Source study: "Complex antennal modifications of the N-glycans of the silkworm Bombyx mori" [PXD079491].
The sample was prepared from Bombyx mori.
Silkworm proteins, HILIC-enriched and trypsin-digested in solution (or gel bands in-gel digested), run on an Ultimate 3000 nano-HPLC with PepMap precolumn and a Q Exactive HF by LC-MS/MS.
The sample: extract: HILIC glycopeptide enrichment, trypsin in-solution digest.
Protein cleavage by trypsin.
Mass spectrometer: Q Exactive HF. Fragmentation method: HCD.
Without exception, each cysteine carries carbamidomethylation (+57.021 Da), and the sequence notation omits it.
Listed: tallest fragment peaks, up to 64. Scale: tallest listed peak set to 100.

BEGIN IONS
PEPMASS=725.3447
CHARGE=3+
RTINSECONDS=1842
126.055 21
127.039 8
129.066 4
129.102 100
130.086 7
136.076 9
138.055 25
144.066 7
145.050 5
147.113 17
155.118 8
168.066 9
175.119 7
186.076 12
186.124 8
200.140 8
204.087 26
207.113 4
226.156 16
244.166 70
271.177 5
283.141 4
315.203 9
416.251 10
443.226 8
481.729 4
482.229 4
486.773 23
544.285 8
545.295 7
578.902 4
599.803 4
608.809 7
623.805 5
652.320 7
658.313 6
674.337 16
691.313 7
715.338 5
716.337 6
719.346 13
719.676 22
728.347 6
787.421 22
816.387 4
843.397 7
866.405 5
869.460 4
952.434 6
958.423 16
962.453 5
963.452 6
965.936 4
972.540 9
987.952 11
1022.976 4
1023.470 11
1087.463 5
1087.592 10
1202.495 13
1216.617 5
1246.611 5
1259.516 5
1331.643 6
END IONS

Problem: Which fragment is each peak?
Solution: [(129.102, "y1-H2O"), (244.166, "y2"), (486.773, "y9(2+)"), (787.421, "y7"), (719.676, "precursor-NH3(3+)"), (147.113, "y1"), (674.337, "y6"), (958.423, "b10"), (226.156, "y2-H2O"), (1202.495, "b12"), (719.346, "precursor-H2O(3+)"), (1023.470, "y20(2+)"), (987.952, "y19(2+)"), (416.251, "y4"), (315.203, "y3"), (972.540, "y9"), (544.285, "y10(2+)"), (200.140, "b2"), (186.124, "int. GK"), (443.226, "b5"), (130.086, "y1-NH3"), (545.295, "y5"), (843.397, "b9"), (608.809, "y11(2+)"), (952.434, "y18(2+)"), (1331.643, "y12"), (658.313, "b7"), (1087.463, "b11"), (866.405, "y16(2+)"), (271.177, "b3"), (1259.516, "b13"), (1216.617, "y11"), (715.338, "b8"), (599.803, "y11-H2O(2+)"), (965.936, "b19(2+)"), (129.066, "int. AG")]

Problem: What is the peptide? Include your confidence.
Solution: KAAGDTNGQDEN[Deamidated]GKIEETAPK
Probability: 99%

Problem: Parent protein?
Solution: DNA-(apurinic or apyrimidinic site) endonuclease (101739740, A0A8R1WKP2), residues 60 to 80.